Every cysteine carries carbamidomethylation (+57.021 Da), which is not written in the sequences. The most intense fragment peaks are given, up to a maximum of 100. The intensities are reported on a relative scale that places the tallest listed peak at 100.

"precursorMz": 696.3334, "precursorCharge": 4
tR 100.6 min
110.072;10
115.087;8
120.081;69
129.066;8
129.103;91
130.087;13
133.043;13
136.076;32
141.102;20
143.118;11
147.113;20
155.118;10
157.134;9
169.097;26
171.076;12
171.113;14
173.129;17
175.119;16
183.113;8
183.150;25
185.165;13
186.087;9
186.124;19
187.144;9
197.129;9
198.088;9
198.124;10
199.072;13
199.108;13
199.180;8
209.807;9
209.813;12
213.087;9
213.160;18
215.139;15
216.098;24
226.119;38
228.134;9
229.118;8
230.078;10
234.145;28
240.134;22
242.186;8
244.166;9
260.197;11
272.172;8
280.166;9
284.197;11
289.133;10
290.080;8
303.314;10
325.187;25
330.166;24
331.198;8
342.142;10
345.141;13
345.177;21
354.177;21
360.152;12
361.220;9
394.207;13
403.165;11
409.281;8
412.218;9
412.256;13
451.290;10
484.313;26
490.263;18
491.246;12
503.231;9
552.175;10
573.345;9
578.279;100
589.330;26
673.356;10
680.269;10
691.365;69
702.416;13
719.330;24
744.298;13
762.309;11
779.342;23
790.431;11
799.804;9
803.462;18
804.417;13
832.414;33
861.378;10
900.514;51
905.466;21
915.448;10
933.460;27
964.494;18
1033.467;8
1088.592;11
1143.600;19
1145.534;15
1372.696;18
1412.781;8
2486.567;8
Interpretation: GSNTCELVFEDCKVPAANVLSQESK
Reliability: 90%
Modifications: only the fixed ones
Theoretical neutral mass: 2781.2949 Da
Precursor error: +3.4 ppm
Share of listed intensity explained: 36%
Species: Mus musculus
Residues whose order the peaks leave open: G1-T4, C5-L7, F9-V14, P15-N18, Q22-E23
Fragment assignments:
578.279 → y5
129.103 → y1-H2O
120.081 → imm F
691.365 → y6
234.145 → y2
240.134 → internal-PAA
354.177 → internal-PAAN
345.177 → y3-H2O
147.113 → y1
1143.600 → y11
744.298 → b7-H2O
133.043 → imm C(cam)
130.087 → y1-NH3
345.141 → internal-SQE
360.152 → b4
491.246 → y4
403.165 → internal-CEL
762.309 → b7
790.431 → y7
552.175 → internal-FEDC
861.378 → b8
342.142 → b4-H2O
673.356 → y6-H2O
503.231 → internal-DCKV

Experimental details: Species of origin: Mus musculus. Digestion protease: trypsin. Which instrument and fragmentation? Q Exactive HF and HCD.